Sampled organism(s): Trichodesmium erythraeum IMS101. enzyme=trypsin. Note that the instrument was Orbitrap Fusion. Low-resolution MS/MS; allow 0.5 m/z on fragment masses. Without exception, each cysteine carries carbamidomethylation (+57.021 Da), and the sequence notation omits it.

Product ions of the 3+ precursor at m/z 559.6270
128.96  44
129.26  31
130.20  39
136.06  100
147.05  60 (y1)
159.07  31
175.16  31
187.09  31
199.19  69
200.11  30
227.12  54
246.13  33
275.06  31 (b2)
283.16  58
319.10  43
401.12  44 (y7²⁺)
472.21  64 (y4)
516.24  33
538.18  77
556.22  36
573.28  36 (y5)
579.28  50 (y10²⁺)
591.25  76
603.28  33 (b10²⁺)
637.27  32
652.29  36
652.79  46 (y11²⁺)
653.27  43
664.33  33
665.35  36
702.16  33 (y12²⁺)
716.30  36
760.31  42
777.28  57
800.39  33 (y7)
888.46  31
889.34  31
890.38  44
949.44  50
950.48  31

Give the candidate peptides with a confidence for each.
NCVFDKLNLTPVEK, very high, 98%

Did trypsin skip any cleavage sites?
n = 1; after K6.

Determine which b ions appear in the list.
b2 and b10.